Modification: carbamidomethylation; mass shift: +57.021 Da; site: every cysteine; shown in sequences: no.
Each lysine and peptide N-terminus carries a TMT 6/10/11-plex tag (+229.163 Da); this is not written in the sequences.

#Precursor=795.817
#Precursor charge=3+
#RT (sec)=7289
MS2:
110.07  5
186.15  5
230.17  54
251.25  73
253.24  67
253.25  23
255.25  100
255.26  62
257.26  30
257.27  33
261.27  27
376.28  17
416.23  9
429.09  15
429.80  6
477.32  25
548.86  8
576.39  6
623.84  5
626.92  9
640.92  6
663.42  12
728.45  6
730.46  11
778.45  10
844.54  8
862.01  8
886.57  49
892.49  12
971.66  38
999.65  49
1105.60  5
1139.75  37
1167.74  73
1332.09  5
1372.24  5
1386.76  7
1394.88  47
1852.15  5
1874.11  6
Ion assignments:
| m/z | ion |
|---|---|
| 376.28 | y1 |
| 477.32 | y2 |
| 576.39 | y3 |
| 663.42 | y4 |
| 778.45 | y5 |
| 892.49 | y6 |
| 1105.60 | y8 |
| 1386.76 | y11 |
| 416.23 | b2 |
| 886.57 | b4 |
| 999.65 | b5 |
| 548.86 | b6 2+ |
| 1167.74 | b7 |
| 640.92 | b8 2+ |
| 1394.88 | b9 |
| 862.01 | b12 2+ |
| 971.66 | a5 |
| 1139.75 | a7 |
| 230.17 | tag ion |
Rank 1: GELKIPAINVNDSVTK (99%)
Theoretical neutral mass: 2384.4247 Da | Share of listed intensity explained: 48% | Bonds covered: 13 of 15 | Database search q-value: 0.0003 | Source protein: adenosylhomocysteinase (A0A3Q2DK66) | Protein positions: 172-187 | Taxon: Cyprinodon variegatus | Residues whose order the peaks leave open: G1-E2, L3-K4

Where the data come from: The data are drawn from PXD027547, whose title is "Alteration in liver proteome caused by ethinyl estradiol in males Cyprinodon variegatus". Sample origin: Cyprinodon variegatus. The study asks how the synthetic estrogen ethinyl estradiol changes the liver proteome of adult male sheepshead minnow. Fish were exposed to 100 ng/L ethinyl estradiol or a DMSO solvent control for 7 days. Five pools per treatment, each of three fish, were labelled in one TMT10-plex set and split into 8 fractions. Sample conditions: run type: fraction series; material: liver; sex: male; TMT mix: 5 ethinyl estradiol 100 ng/L pools and 5 solvent control (DMSO) pools; time: 7 days exposure. The digest was prepared with trypsin. The mass spectrometer was LTQ Orbitrap Elite.